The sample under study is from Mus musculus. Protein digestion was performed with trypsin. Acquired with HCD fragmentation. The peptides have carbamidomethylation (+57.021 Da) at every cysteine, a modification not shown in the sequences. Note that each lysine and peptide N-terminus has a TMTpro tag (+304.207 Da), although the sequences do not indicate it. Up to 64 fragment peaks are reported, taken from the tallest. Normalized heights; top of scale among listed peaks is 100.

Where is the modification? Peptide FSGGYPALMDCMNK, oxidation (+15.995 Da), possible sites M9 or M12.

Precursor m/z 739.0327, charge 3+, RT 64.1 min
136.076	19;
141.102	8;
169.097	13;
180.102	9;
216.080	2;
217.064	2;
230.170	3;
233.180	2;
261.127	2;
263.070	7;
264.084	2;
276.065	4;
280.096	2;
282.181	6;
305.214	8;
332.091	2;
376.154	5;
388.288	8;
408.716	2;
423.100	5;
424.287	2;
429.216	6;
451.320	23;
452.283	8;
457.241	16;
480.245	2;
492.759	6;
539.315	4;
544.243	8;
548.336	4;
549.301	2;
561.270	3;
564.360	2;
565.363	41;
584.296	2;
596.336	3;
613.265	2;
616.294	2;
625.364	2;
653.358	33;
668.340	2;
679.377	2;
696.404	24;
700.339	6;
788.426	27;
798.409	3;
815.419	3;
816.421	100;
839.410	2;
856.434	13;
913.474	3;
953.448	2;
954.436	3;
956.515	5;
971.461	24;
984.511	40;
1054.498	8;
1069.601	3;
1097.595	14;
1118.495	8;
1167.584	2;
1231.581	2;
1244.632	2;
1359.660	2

The site of modification is M9; the peptide is FSGGYPALM[+15.9949]DCMNK. The evidence from y3 at 696.404, y4 at 856.434 and y5 at 971.461 fits M9 and not M12.

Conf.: confident, 99%
Fragment annotation:
451.320 y1
565.363 y2
696.404 y3
856.434 y4
971.461 y5
1118.495 y6
1231.581 y7
616.294 y7^2
700.339 y9^2
452.283 b1
539.315 b2
596.336 b3
653.358 b4
816.421 b5
913.474 b6
984.511 b7
1097.595 b8
1244.632 b9
1359.660 b10
548.336 y2-NH3
679.377 y3-NH3
839.410 y4-NH3
953.448 y5-H2O
954.436 y5-NH3
1054.498 y6-CH4SO
1167.584 y7-CH4SO
584.296 y7-CH4SO^2
668.340 y9-CH4SO^2
798.409 b5-H2O
424.287 a1
625.364 a4
788.426 a5
956.515 a7
1069.601 a8
141.102 int PA-CO
169.097 int PA
261.127 int LM[+15.9949]
263.070 int M[+15.9949]D
276.065 int DC
282.181 int PAL
376.154 int LM[+15.9949]D
423.100 int M[+15.9949]DC
429.216 int PALM[+15.9949]
544.243 int PALM[+15.9949]D
136.076 immonium Y
305.214 cleaved tag